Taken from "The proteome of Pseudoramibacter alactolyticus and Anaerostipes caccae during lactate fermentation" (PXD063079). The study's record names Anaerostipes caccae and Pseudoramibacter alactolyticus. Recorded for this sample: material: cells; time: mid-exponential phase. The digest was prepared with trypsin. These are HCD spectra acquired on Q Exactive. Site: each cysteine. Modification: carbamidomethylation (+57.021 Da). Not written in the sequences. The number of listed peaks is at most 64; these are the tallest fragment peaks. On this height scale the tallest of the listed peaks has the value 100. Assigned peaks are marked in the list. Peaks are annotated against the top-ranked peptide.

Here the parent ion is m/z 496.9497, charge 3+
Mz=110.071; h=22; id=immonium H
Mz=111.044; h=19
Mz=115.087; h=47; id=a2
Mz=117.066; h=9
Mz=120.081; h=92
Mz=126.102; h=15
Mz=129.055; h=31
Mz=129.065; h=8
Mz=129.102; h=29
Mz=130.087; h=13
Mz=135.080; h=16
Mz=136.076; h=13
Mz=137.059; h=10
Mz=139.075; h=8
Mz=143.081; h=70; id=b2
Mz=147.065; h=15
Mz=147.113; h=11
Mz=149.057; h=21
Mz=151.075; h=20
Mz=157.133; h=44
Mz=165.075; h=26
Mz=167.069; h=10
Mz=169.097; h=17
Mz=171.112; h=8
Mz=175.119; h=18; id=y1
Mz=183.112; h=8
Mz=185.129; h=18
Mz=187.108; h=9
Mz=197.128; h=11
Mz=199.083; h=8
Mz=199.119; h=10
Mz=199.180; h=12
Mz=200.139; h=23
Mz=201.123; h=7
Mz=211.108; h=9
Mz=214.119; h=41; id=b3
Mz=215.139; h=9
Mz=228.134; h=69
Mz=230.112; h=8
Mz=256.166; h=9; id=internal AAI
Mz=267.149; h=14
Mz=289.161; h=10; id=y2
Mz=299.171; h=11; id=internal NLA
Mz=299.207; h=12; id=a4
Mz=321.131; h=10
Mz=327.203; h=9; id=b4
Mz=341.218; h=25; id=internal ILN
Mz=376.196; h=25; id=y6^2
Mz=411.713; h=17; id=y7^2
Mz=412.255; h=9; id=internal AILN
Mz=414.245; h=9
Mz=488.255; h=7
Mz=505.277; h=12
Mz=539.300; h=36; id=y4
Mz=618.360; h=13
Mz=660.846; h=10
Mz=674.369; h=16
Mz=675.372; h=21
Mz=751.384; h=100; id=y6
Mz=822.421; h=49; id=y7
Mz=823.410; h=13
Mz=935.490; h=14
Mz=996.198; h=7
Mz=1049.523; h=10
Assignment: AAAILNLAPDHLNR 99%
Precursor error: +4.3 ppm
Bond coverage: 8 of 13
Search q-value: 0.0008
Protein: UDP-N-acetylmuramoylalanine--D-glutamate ligase (murD, E6MGC8)
Location: 184-197
Species: Pseudoramibacter alactolyticus